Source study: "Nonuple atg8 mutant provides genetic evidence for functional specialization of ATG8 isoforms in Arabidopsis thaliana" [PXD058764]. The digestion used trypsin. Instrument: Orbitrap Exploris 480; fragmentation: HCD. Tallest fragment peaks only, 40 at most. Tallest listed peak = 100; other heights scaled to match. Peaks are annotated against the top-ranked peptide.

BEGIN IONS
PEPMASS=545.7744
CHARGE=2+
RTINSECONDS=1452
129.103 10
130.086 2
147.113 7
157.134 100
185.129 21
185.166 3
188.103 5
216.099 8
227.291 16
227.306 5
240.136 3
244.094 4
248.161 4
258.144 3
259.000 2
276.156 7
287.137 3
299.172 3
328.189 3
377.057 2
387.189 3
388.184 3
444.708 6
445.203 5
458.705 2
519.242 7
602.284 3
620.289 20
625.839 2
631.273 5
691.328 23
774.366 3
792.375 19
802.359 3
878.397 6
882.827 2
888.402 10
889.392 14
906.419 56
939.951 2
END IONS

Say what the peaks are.
y1-H2O at 129.103, y1-NH3 at 130.086, y1 at 147.113, a2 at 157.134, b2 at 185.129, NT-CO internal at 188.103, NT internal at 216.099, NE internal at 244.094, y2-H2O at 258.144, y2 at 276.156, NTA internal at 287.137, b3 at 299.172, y3-H2O at 387.189, NTAT internal at 388.184, y8-H2O(2+) at 444.708, y8-NH3(2+) at 445.203, y4 at 519.242, y5-H2O at 602.284, y5 at 620.289, y6 at 691.328, y7-H2O at 774.366, y7 at 792.375, y8-H2O at 888.402, y8-NH3 at 889.392, y8 at 906.419

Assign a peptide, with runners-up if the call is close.
  AINTATNEEK - almost certain, 99%

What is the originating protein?
Pyruvate decarboxylase 2 (PDC2, Q9FFT4), residues 561 to 570 (shared; other genes: 4).

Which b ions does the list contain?
b2 and b3.

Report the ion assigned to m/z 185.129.
At m/z 185.129 the ion is b2, which denotes the first 2 residues (AI), charge 1+.